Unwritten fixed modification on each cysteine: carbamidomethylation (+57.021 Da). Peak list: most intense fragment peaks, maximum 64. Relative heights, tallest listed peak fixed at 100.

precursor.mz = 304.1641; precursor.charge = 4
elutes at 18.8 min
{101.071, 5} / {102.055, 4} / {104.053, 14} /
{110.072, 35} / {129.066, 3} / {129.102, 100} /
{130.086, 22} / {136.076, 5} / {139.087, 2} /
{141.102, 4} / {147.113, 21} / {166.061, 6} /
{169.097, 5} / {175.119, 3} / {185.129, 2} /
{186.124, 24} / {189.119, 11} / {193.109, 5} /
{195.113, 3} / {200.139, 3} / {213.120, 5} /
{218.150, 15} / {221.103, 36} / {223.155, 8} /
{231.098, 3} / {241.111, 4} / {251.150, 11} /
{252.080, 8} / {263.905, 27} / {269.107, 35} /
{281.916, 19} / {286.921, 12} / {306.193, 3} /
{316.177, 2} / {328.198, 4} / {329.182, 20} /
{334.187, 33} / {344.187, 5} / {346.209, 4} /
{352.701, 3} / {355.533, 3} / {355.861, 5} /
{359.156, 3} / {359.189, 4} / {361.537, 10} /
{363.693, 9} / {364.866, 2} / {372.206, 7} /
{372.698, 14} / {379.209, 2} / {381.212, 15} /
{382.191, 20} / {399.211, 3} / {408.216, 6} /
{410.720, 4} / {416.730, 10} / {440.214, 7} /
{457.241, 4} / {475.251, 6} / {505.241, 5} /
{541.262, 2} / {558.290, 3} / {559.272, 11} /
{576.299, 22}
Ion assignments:
147.113 y1
218.150 y2
346.209 y3
475.251 y4
576.299 y5
352.701 y6 2+
381.212 y7 2+
416.730 y8 2+
361.537 y10 3+
269.107 b2
382.191 b3
129.102 y1-H2O
130.086 y1-NH3
200.139 y2-H2O
328.198 y3-H2O
329.182 y3-NH3
457.241 y4-H2O
558.290 y5-H2O
559.272 y5-NH3
344.187 y6-NH3 2+
372.206 y7-H2O 2+
372.698 y7-NH3 2+
408.216 y8-NH3 2+
241.111 a2
129.066 int. AG
185.129 int. LA
186.124 int. GK
223.155 int. HL-CO
231.098 int. TE
251.150 int. HL
359.156 int. TEQ
379.209 int. HLAG
101.071 imm. Q
102.055 imm. E
104.053 imm. M
110.072 imm. H
Putative peptide: MHLAGKTEQAK
P(correct): 99%
Molecular formula: C51H88N16O16S | Protein: 28 kDa heat- and acid-stable phosphoprotein (PDAP1, Q13442) | Position in protein: 127-137 | Protein's organism: Homo sapiens | Precursor neutral mass: 1212.627 Da | Order taken from the database: none

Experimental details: Origin (species): Homo sapiens. Sample details: strain: K562; material: cytoplasmic fraction; extract: total protein; method: nanoLC-MS/MS Q Exactive Plus, data-dependent. Digestion: trypsin. Fragmentation: HCD.